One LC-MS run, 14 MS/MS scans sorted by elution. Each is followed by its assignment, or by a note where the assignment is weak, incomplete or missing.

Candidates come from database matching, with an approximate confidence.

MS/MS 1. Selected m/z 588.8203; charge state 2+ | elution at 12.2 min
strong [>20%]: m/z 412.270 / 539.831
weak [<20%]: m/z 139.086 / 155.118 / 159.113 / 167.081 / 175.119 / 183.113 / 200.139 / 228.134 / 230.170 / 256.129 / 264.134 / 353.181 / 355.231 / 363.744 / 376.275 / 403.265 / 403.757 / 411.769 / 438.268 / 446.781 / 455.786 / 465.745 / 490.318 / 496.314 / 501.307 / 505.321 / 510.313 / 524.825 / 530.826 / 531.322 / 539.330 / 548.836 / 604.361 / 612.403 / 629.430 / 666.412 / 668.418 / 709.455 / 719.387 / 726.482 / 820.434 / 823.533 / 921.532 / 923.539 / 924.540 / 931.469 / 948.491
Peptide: (+229.16)-NGGVM(+15.99)AVGAR
Confidence: very low, 25%
Identified fragments:
y1	175.119
y7	719.387
b8	931.469
cleaved tag	230.170

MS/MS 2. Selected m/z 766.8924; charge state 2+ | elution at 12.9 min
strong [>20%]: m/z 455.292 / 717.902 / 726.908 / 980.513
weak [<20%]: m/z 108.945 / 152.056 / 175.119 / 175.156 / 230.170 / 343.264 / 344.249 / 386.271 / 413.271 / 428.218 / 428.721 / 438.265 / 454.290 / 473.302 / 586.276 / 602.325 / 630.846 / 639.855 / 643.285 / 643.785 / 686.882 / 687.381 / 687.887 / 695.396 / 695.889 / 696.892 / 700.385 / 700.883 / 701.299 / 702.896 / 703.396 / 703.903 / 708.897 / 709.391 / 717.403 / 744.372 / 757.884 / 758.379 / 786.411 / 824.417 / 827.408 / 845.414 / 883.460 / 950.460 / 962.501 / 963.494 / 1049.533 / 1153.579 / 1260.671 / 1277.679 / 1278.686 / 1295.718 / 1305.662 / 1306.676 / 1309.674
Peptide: (+229.16)-RS(+79.97)PPPSPTTQR
Confidence: very high, 99%
Identified fragments:
y1	175.119
y5	602.325
y7	786.411
y8	883.460
y9	980.513
b1	386.271
y9-H2O	962.501
y9-NH3	963.494
y10-H3PO4	1049.533
b2-H3PO4	455.292
b5-NH3	827.408
b10-H3PO4++	630.846
parent-H3PO4++	717.902
parent-H2O++	757.884
parent-NH3++	758.379
cleaved tag	230.170

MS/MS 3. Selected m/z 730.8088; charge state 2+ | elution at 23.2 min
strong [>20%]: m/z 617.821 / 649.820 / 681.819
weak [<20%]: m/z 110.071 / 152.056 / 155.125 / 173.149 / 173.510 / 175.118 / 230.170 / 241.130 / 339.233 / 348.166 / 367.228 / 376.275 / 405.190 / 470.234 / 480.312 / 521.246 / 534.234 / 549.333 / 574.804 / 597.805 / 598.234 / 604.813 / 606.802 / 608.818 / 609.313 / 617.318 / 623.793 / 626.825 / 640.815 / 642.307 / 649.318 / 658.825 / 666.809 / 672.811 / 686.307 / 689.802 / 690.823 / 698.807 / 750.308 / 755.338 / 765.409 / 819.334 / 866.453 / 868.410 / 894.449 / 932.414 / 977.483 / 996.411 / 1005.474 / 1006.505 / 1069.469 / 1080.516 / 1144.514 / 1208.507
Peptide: (+229.16)-HLS(+79.97)SEEM(+15.99)M(+15.99)R
Confidence: moderate, 75%
Runners-up: (+229.16)-HLSS(+79.97)EEM(+15.99)M(+15.99)R [very low, 25%]
The fragments leave the site open.
Identified fragments, taking the likeliest candidate:
y1	175.118
y4	598.234
b1	367.228
b2	480.312
y3-CH4SO	405.190
y4-CH4SO	534.234
y6-CH4SO	750.308
y8-H3PO4	996.411
b3-H3PO4	549.333
b5-H3PO4	765.409
b6-H3PO4	894.449
b7-H3PO4++	521.246
a1	339.233
parent-H3PO4++	681.819
parent-CH4SO++	698.807
H immonium	110.071
cleaved tag	230.170

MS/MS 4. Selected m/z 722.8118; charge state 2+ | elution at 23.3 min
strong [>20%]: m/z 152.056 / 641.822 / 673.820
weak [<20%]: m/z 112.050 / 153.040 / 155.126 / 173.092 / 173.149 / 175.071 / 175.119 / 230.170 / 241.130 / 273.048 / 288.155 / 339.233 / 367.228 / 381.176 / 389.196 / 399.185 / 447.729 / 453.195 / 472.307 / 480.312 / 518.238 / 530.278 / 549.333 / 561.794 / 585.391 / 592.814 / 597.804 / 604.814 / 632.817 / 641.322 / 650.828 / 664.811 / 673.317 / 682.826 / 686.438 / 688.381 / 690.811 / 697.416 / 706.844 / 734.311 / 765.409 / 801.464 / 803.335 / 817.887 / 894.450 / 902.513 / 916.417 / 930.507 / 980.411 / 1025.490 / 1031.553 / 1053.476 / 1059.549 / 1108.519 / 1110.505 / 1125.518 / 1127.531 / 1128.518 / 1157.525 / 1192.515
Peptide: (+229.16)-HLS(+79.97)SEEMM(+15.99)R
Confidence: high, 90%
Runners-up: (+229.16)-HLS(+79.97)SEEM(+15.99)MR [very low, 5%]
The fragments leave the site open.
Identified fragments, taking the likeliest candidate:
y1	175.119
y3	453.195
b1	367.228
b2	480.312
y3-CH4SO	389.196
y4-CH4SO	518.238
y6-CH4SO	734.311
y8-H3PO4	980.411
b3-H3PO4	549.333
b5-H3PO4	765.409
b6-H3PO4	894.450
b6-H3PO4++	447.729
b7-H3PO4	1025.490
a1	339.233
parent-H3PO4++	673.820
parent-CH4SO++	690.811
cleaved tag	230.170

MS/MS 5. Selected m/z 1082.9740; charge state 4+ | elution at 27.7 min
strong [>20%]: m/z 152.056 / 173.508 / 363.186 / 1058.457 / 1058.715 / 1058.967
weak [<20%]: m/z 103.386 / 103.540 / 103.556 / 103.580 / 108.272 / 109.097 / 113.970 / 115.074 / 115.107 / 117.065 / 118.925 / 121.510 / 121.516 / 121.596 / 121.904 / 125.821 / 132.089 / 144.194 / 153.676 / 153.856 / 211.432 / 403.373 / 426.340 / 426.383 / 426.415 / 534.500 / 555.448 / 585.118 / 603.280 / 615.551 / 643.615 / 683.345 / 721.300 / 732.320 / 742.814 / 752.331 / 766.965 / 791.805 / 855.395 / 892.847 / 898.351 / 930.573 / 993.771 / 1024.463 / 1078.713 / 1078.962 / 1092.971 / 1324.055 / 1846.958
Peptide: not identified

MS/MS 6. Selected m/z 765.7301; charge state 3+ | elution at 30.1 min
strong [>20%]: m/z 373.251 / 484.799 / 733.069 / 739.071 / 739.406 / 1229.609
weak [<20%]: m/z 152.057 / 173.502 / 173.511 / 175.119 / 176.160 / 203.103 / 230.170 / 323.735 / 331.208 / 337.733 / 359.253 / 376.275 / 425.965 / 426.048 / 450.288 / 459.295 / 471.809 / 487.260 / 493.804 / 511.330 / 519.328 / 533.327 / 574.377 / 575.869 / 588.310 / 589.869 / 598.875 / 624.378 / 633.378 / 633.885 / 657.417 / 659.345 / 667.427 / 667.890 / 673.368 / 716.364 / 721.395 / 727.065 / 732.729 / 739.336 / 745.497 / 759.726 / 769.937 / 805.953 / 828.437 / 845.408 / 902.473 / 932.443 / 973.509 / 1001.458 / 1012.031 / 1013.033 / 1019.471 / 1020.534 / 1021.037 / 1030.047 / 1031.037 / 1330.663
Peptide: (+229.16)-SK(+229.16)APGS(+79.97)PLSSEGAAGEGVR
Confidence: very high, 99%
Identified fragments:
y1	175.119
y3	331.208
y6	588.310
y7	659.345
y8	716.364
y9	845.408
y10	932.443
y11	1019.471
y13	1229.609
b2++	337.733
b3	745.497
b3++	373.251
b5++	450.288
y11-H2O	1001.458
b6-H3PO4++	484.799
b7-H3PO4++	533.327
b8-H3PO4++	589.869
b9-H3PO4++	633.378
b9-H2O++	673.368
b12-H3PO4++	769.937
parent-H3PO4+++	733.069
parent-H2O+++	759.726
cleaved tag	230.170

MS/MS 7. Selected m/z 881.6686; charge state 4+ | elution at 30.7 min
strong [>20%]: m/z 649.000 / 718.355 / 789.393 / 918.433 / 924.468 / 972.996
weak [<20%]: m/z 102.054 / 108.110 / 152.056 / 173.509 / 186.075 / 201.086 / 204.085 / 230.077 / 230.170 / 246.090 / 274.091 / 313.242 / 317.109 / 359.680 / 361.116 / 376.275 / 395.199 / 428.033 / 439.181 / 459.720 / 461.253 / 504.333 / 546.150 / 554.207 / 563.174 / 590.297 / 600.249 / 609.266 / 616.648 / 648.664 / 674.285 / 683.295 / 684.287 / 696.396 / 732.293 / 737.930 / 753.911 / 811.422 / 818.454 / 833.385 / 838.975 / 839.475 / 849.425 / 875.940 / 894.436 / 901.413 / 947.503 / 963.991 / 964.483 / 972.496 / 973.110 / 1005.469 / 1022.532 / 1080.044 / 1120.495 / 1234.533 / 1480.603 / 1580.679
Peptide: (+229.16)-GSSEQAESDNMDVPPEDDSK(+229.16)EGAGEQK(+229.16)
Confidence: very high, 99%
Identified fragments:
y1	376.275
y2	504.333
y6	818.454
y7	947.503
y9++	696.396
y10++	753.911
y11++	811.422
y12++	875.940
y13++	924.468
y13+++	616.648
y14++	972.996
y14+++	649.000
y15++	1022.532
y16++	1080.044
b3	461.253
b4	590.297
b5	718.355
b6	789.393
b7	918.433
b8	1005.469
b9	1120.495
b10	1234.533
b12	1480.603
y14-H2O++	963.991
y14-NH3++	964.483
b7-NH3	901.413
internal AE	201.086
internal DN	230.077
internal NM	246.090
internal SDN	317.109
internal DNM	361.116
internal PPED	439.181
internal PPEDD	554.207
E immonium	102.054
cleaved tag	230.170

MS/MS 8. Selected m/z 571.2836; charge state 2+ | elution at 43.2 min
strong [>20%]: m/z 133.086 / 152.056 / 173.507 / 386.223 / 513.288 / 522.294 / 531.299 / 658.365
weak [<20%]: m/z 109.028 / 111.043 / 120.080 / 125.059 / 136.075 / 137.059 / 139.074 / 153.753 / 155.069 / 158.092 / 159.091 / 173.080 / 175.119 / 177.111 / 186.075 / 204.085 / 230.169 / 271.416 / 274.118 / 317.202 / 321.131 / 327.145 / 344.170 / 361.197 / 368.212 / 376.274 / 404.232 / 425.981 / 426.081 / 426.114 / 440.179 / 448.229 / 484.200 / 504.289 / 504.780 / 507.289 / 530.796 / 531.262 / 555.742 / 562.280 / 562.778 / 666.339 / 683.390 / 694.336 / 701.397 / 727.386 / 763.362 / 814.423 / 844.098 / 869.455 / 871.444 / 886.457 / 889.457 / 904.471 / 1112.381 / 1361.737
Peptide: (+229.16)-SS(+79.97)PLSWR
Confidence: very high, 98%
Identified fragments:
y1	175.119
y2	361.197
y3	448.229
y5	658.365
b1	317.202
b2	484.200
b4	694.336
y1-NH3	158.092
y2-NH3	344.170
y6-H3PO4	727.386
b2-H3PO4	386.223
b5-H3PO4	683.390
b5-H2O	763.362
a4	666.339
parent-H3PO4++	522.294
parent-H2O++	562.280
W immonium	159.091
cleaved tag	230.169

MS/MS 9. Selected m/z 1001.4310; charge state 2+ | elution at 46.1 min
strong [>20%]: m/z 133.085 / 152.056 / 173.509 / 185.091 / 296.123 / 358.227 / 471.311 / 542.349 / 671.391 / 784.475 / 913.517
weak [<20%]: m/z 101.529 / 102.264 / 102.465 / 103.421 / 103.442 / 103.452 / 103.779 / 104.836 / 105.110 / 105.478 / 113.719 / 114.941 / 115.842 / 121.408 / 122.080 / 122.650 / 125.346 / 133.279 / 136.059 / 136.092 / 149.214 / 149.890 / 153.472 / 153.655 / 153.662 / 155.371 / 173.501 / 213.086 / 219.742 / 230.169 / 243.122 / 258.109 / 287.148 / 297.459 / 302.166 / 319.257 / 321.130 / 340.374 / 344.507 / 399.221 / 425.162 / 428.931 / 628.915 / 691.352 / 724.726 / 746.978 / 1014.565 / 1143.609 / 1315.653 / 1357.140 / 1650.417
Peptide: (+229.16)-QLAELETEDGM(+15.99)QES(+79.97)P
Confidence: very high, 99%
Identified fragments:
b1	358.227
b2	471.311
b3	542.349
b4	671.391
b5	784.475
b6	913.517
b7	1014.565
b8	1143.609
b10	1315.653
y2-H3PO4	185.091
internal QE	258.109
cleaved tag	230.169

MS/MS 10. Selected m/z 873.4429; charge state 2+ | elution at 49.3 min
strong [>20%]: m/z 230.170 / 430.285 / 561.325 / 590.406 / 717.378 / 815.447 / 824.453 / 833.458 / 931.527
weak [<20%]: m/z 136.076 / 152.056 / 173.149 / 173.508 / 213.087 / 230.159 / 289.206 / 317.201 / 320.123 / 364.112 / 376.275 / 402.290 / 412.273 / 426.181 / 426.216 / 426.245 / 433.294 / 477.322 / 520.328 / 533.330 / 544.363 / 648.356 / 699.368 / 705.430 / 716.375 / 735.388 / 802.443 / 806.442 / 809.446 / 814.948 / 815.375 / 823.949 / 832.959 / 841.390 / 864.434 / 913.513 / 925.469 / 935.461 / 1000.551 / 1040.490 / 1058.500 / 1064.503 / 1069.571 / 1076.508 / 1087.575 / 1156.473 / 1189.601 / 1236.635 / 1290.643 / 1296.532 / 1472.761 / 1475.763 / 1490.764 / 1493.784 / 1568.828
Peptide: (+229.16)-SLMSS(+79.97)PEDLTK(+229.16)
Confidence: very high, 99%
Identified fragments:
y1	376.275
y2	477.322
y3	590.406
y4	705.430
y6	931.527
b1	317.201
b2	430.285
b3	561.325
b4	648.356
b8	1156.473
y6-H2O	913.513
y7-H3PO4	1000.551
y8-H3PO4	1087.575
b2-H2O	412.273
b5-H3PO4	717.378
b8-H3PO4	1058.500
a1	289.206
a2	402.290
a3	533.330
parent-H3PO4++	824.453
parent-H2O++	864.434
cleaved tag	230.170

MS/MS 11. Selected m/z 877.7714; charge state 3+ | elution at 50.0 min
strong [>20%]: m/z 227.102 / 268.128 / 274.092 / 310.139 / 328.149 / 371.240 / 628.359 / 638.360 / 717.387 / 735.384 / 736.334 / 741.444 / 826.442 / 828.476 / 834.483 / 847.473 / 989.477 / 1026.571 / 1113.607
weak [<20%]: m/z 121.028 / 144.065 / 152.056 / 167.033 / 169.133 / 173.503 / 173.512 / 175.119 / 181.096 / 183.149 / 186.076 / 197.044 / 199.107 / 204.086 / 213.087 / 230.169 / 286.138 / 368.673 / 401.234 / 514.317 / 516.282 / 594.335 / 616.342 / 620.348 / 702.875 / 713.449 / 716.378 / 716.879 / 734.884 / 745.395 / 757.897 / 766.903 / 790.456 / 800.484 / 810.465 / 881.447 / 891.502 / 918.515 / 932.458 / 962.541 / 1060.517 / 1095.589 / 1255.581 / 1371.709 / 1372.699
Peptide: (+229.16)-GNLNLSPTSPETMAGPVPTS(+79.97)PVR
Confidence: high, 95%
Identified fragments:
y1	175.119
y3	371.240
y6	736.334
y6++	368.673
y8	932.458
y9	989.477
y10	1060.517
b2	401.234
b3	514.317
b4	628.359
b5	741.444
b6	828.476
b8	1026.571
b9	1113.607
y6-H3PO4	638.360
y8-H3PO4	834.483
y9-H3PO4	891.502
y10-H3PO4	962.541
b6-H2O	810.465
b9-H2O	1095.589
a5	713.449
a6	800.484
internal PT-H2O	181.096
internal PT	199.107
internal PE	227.102
internal SPT-H2O	268.128
internal SPT	286.138
internal PET-H2O	310.139
internal PET	328.149
cleaved tag	230.169

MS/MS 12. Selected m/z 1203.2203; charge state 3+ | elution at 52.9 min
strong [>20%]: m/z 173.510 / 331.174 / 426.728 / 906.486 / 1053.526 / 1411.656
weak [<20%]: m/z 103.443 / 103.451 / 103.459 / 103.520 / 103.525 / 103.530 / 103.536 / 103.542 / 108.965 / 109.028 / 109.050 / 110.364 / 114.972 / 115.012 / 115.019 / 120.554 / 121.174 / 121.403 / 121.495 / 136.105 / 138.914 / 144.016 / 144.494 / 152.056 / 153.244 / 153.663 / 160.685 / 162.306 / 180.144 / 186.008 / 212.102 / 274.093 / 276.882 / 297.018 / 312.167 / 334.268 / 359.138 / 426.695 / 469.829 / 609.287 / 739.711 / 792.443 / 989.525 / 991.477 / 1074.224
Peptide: none found

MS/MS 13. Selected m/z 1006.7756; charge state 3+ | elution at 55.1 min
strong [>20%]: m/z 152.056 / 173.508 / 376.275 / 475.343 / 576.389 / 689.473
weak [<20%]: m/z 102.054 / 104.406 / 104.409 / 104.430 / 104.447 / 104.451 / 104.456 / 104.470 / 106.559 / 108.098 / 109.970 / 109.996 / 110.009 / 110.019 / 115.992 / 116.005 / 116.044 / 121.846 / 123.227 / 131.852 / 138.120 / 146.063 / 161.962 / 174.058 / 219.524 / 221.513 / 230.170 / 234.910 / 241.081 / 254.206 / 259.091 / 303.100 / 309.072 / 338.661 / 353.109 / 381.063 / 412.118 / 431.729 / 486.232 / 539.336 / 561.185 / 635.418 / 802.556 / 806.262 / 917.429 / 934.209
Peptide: (+42.01)-MEEEGGS(+79.97)SGGAAGTSADGGDGGEQLLTVK(+229.16)
Confidence: very low, 30%
Runners-up: (+42.01)-MEEEGGSS(+79.97)GGAAGTSADGGDGGEQLLTVK(+229.16) [very low, 25%]; (+42.01)-MEEEGGSSGGAAGTS(+79.97)ADGGDGGEQLLTVK(+229.16) [very low, 20%]; (+42.01)-MEEEGGSSGGAAGT(+79.97)SADGGDGGEQLLTVK(+229.16) [very low, 10%]
The fragments leave the site open.
Identified fragments, taking the likeliest candidate:
y1	376.275
y2	475.343
y3	576.389
y4	689.473
y5	802.556
b1	174.058
b2	303.100
b4	561.185
a1	146.063
internal EE-H2O	241.081
internal EE	259.091
E immonium	102.054
cleaved tag	230.170

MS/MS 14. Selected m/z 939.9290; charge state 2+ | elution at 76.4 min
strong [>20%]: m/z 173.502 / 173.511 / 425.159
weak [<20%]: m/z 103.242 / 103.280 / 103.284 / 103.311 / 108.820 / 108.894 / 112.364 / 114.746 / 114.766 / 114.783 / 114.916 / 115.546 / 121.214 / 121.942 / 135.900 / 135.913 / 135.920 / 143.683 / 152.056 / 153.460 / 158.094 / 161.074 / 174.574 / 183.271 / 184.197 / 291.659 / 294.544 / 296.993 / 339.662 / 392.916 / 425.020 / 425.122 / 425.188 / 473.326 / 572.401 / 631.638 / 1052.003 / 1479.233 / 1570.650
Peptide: unidentified

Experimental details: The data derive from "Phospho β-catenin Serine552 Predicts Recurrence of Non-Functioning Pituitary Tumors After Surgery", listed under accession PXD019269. The sample analysed here came from Homo sapiens. SDS lysis of frozen tumour tissue, pooling per subgroup, trypsin digestion, TMT 4-plex labelling, basic pH RP fractionation into 12 fractions, TiO2 phosphopeptide enrichment; nanoLC-MS/MS on Orbitrap Fusion/Velos, HCD, data-dependent. Sample details: material: pituitary tumour tissue; clinical group: non-functioning pituitary tumour; extract: TiO2 phosphopeptide enrichment; tmt channels: non-invasive/non-recurrent (126), invasive (127, 129), recurrent (130); fraction: bRPLC fraction 4. enzyme=trypsin. Frag. method: HCD.